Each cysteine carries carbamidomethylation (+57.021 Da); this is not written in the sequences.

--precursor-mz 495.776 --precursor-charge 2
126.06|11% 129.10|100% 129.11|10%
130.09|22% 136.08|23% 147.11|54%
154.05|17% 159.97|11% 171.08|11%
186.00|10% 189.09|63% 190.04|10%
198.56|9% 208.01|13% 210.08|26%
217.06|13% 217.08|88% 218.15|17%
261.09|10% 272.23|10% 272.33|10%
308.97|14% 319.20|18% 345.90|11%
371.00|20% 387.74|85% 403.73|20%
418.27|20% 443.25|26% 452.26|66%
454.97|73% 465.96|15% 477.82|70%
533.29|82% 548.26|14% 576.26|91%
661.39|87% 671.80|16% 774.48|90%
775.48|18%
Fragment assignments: [(129.10, "y1-H2O"), (774.48, "y7"), (217.08, "b2"), (661.39, "y6"), (387.74, "y7 2+"), (533.29, "y5"), (452.26, "y8 2+"), (189.09, "a2"), (147.11, "y1"), (443.25, "y8-H2O 2+"), (130.09, "y1-NH3"), (418.27, "y4"), (319.20, "y3"), (218.15, "y2")]
Sequences that fit:
1. SELKDVTAK (near certain, 99%)
PTMs: none
Calculated monoisotopic mass: 989.5393 Da
Intensity explained: 59%
Bonds covered: 8 of 8
Protein match: HAUS augmin-like complex subunit 8 (HAUS8, Q9BT25)
Protein's organism: Homo sapiens
Observed mass: 989.537 Da
Residues whose order the peaks leave open: none

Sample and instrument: Sample: Homo sapiens. Fragmentation was done with HCD.